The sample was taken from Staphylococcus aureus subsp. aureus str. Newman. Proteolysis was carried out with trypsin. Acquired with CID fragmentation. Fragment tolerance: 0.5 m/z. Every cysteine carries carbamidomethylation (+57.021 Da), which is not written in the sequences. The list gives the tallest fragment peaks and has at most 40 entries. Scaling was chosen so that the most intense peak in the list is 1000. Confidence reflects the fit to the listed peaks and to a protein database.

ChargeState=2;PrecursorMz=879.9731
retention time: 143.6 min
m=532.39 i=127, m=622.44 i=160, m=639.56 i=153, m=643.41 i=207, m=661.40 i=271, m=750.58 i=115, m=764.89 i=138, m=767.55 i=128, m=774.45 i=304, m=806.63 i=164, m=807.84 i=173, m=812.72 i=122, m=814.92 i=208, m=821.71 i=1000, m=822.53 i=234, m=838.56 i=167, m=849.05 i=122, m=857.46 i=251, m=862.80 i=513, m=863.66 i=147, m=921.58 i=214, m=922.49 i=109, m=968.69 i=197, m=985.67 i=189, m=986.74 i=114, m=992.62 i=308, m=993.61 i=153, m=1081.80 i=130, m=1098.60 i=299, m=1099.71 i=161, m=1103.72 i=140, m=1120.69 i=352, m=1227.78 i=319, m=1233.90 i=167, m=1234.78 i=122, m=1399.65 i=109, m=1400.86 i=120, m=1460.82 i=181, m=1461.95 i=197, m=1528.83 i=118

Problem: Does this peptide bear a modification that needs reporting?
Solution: No.

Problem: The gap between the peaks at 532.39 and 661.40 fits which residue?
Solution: Taking the difference yields 129.01, in agreement with glutamate (E), residue mass 129.04.

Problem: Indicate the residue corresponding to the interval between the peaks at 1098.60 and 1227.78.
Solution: That is a gap of 129.18, so it matches glutamate (E) (residue mass 129.04).

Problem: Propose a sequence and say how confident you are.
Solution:
  NAINLLQAFLEGDKNV - 99%

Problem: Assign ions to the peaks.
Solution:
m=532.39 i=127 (y5), m=622.44 i=160 (b6-17), m=639.56 i=153 (b6), m=643.41 i=207 (y6-18), m=661.40 i=271 (y6), m=750.58 i=115 (b7-17), m=764.89 i=138 (n/a), m=767.55 i=128 (b7), m=774.45 i=304 (y7), m=806.63 i=164 (n/a), m=807.84 i=173 (n/a), m=812.72 i=122 (n/a), m=814.92 i=208 (n/a), m=821.71 i=1000 (b15^2), m=822.53 i=234 (n/a), m=838.56 i=167 (b8), m=849.05 i=122 (n/a), m=857.46 i=251 (n/a), m=862.80 i=513 (n/a), m=863.66 i=147 (n/a), m=921.58 i=214 (y8), m=922.49 i=109 (y8 M+1), m=968.69 i=197 (b9-17), m=985.67 i=189 (b9), m=986.74 i=114 (b9 M+1), m=992.62 i=308 (y9), m=993.61 i=153 (y9 M+1), m=1081.80 i=130 (b10-17), m=1098.60 i=299 (b10), m=1099.71 i=161 (b10 M+1), m=1103.72 i=140 (y10-17), m=1120.69 i=352 (y10), m=1227.78 i=319 (b11), m=1233.90 i=167 (n/a), m=1234.78 i=122 (n/a), m=1399.65 i=109 (n/a), m=1400.86 i=120 (n/a), m=1460.82 i=181 (y13), m=1461.95 i=197 (y13 M+1), m=1528.83 i=118 (n/a)

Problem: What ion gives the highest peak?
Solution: m/z: 821.71 | Ion: b15^2 | Description: the first 15 residues (NAINLLQAFLEGDKN), charge 2+

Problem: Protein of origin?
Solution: dITP/XTP pyrophosphatase (NWMN_1064, A0A0H3K7L3), residues 180 to 195.